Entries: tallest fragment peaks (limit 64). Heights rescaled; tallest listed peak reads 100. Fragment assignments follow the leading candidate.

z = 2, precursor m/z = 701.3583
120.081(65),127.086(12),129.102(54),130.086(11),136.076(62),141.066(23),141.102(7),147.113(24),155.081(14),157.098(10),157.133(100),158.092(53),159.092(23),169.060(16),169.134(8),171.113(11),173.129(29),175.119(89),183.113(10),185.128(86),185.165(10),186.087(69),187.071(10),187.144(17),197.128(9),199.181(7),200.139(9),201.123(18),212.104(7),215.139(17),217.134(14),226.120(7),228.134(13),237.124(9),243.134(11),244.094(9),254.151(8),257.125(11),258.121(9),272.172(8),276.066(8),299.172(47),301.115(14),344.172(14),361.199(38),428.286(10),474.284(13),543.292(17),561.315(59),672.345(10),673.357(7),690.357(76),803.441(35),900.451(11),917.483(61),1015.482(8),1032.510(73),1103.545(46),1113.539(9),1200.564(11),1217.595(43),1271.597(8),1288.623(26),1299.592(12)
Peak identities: a2 at 157.133 | y1-NH3 at 158.092 | immonium W at 159.092 | int. SI-CO at 173.129 | y1 at 175.119 | int. SI-H2O at 183.113 | b2 at 185.128 | int. AN at 186.087 | int. AD at 187.071 | int. NL-CO at 200.139 | int. SI at 201.123 | int. LE-CO at 215.139 | int. NL at 228.134 | int. LE at 243.134 | int. ANA at 257.125 | b3 at 299.172 | int. NAD at 301.115 | y2-NH3 at 344.172 | y2 at 361.199 | y3 at 474.284 | y4 at 561.315 | y5-H2O at 672.345 | y5 at 690.357 | y6 at 803.441 | y7-NH3 at 900.451 | y7 at 917.483 | y8-NH3 at 1015.482 | y8 at 1032.510 | y9 at 1103.545 | y10-NH3 at 1200.564 | y10 at 1217.595 | y11-NH3 at 1271.597 | y11 at 1288.623
Top hit: IANADNLESIWR [99%]
Elemental formula: C61H96N18O20
Matched intensity: 70%
Precursor neutral mass: 1400.702 Da
Residues whose order the peaks leave open: none

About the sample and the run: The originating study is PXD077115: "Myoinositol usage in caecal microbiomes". Sample source (organism): Gallus gallus. Conditions of this sample: material: enrichment culture cell pellet from caecal digesta; treatment: 13C-labelled myo-inositol, 1 mM; dose: 1 mM; time: 8 hour incubation; medium: anaerobic minimal medium, 39 °C. Proteins were cut into peptides with trypsin. Run on Q Exactive HF, fragmented with HCD.